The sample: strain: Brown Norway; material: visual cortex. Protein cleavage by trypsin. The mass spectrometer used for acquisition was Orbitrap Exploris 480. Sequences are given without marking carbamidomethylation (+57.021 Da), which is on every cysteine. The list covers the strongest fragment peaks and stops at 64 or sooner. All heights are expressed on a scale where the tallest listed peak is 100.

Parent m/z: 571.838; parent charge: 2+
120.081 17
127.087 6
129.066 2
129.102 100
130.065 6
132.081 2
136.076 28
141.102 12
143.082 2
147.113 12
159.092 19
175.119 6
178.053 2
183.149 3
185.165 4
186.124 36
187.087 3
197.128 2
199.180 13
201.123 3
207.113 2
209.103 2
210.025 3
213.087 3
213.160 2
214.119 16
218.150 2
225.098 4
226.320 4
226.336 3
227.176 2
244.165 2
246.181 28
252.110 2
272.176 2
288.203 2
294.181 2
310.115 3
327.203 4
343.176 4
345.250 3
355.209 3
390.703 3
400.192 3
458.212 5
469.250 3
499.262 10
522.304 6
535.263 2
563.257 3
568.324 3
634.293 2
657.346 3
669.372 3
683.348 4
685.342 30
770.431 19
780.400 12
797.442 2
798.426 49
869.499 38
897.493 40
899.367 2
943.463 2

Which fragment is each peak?
246.181 y2 +KV
345.250 y3 +V
400.192 b3 +RNE
499.262 b4 +V
685.342 b5 +W
343.176 b5++
798.426 b6 +L
897.493 b7 +V
657.346 a5
770.431 a6
869.499 a7
159.092 imm(W)

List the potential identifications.
RNEVWLVKV (99%)

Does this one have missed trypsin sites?
The missed-cleavage count is 2, with no cut after R1 and K8.

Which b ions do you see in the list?
b3, b4, b5, b6 and b7.

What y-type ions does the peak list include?
y2 and y3.

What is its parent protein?
Heme-binding protein 1 (Hebp1, A0A9K3Y6Z3), residues 182 to 190.